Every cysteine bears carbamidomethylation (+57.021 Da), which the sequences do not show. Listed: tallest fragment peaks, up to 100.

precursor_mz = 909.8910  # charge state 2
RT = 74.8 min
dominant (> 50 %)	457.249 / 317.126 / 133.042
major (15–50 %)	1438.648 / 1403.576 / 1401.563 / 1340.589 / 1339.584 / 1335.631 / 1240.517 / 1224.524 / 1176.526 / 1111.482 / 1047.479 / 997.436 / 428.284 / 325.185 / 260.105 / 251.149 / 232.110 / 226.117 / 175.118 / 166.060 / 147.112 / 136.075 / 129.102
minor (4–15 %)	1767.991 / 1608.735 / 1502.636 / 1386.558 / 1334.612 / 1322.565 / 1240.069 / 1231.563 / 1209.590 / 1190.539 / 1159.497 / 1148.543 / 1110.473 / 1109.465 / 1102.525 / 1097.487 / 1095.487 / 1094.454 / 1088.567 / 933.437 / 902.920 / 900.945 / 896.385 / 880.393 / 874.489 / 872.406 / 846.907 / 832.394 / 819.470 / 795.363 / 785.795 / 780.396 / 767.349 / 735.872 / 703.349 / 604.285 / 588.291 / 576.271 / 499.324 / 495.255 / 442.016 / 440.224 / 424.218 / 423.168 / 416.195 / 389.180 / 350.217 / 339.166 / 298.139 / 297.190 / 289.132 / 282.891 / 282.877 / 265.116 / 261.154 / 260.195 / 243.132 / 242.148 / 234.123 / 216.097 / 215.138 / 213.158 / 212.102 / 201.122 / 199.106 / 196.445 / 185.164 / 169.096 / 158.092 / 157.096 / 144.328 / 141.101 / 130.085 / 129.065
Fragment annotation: 175.118 is y1, 457.249 is y4, 604.285 is y5, 767.349 is y6, 896.385 is y7, 997.436 is y8, 1111.482 is y9, 1240.517 is y10, 1403.576 is y11, 1502.636 is y12, 157.096 is b2, 317.126 is b3, 416.195 is b4, 158.092 is y1-NH3, 440.224 is y4-NH3, 703.349 is y6-CH4SO, 832.394 is y7-CH4SO, 933.437 is y8-CH4SO, 1047.479 is y9-CH4SO, 1094.454 is y9-NH3, 1176.526 is y10-CH4SO, 1339.584 is y11-CH4SO, 1386.558 is y11-NH3, 1438.648 is y12-CH4SO, 129.102 is a2, 289.132 is a3, 423.168 is int. CVY, 133.042 is immonium C(cam), 136.075 is immonium Y, 1340.589 is y11-CH4SO isotope
Match: GVCVYENTEYM(ox)PNAR
Confidence: 0.99
Mods: oxidation on M11; Calculated monoisotopic mass: 1817.7713 Da; Matched intensity: 48%; Cleavages seen: 11 of 14; From protein: Uncharacterized protein (A0A671UBK6); Residues: 577-591; Neutral mass: 1817.767 Da; Order not fixed by the main ion series: G1-V2, P12-A14

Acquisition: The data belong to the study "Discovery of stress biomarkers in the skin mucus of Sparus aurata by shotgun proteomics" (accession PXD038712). The specimen is from Sparus aurata. The sample: material: skin mucus; treatment: repeated net-handling. The protease here was trypsin. The spectra were recorded on Q Exactive.